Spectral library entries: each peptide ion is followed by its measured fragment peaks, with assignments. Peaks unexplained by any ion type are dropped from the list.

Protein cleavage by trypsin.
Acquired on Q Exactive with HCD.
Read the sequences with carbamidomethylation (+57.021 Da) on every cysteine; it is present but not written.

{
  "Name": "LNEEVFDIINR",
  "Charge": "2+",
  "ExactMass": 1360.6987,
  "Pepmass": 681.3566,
  "mz": [120.081, 211.108, 228.135, 244.093, 515.329, 630.353, 777.431, 876.500, 1005.527, 1134.569],
  "ab": [24, 21, 38, 23, 49, 19, 100, 82, 45, 58],
  "ion": ["immonium F", "b2-NH3", "b2", "internal NE", "y4", "y5", "y6", "y7", "y8", "y9"]
}
Chance of being right: 0.99

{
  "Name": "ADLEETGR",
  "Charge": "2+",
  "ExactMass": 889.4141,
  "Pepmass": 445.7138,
  "mz": [102.055, 158.093, 159.076, 175.119, 187.071, 201.123, 215.115, 215.139, 229.118, 232.141, 243.134, 272.161, 300.156, 316.163, 333.188, 352.683, 462.231, 573.263, 591.274, 686.347, 687.329, 704.359, 801.369, 819.381],
  "ab": [4, 4, 22, 15, 25, 17, 4, 14, 5, 7, 15, 3, 7, 4, 30, 4, 82, 16, 100, 3, 2, 53, 3, 17],
  "ion": ["immonium E", "y1-NH3", "a2", "y1", "b2", "internal DL-CO", "y2-NH3", "internal LE-CO", "internal DL", "y2", "internal LE", "a3", "b3", "y3-NH3", "y3", "y6^2+", "y4", "y5-H2O", "y5", "y6-H2O", "y6-NH3", "y6", "y7-H2O", "y7"]
}
Chance of being right: 0.99

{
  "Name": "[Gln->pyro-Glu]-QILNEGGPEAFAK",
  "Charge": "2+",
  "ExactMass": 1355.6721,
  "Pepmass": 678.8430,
  "mz": [120.082, 216.099, 218.150, 227.101, 228.134, 244.093, 365.219, 581.294, 662.356, 719.373, 776.397, 905.434, 1019.473],
  "ab": [25, 18, 31, 22, 54, 37, 22, 21, 26, 46, 100, 41, 32],
  "ion": ["immonium F", "internal NE-CO", "y2", "internal PE", "internal LN", "internal NE", "y3", "b5", "y6", "y7", "y8", "y9", "y10"]
}
Chance of being right: 0.99

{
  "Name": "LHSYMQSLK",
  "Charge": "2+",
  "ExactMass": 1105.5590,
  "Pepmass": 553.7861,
  "mz": [101.071, 104.053, 110.072, 129.102, 130.086, 136.076, 147.113, 201.124, 223.155, 225.099, 251.103, 251.150, 260.107, 260.196, 338.180, 347.228, 382.140, 475.288, 488.243, 497.244, 606.333, 760.343, 769.386, 829.368, 856.424, 975.477, 993.482],
  "ab": [14, 6, 71, 37, 25, 13, 36, 9, 36, 8, 10, 91, 7, 9, 11, 19, 7, 8, 33, 43, 9, 7, 18, 20, 100, 7, 6],
  "ion": ["immonium Q", "immonium M", "immonium H", "y1-H2O", "y1-NH3", "immonium Y", "y1", "internal SL", "a2", "internal HS", "internal SY", "b2", "internal MQ", "y2", "b3", "y3", "internal SYM", "y4", "y8-H2O^2+", "y8^2+", "y5", "b6", "y6", "b7-H2O", "y7", "y8-H2O", "y8"]
}
Chance of being right: 0.99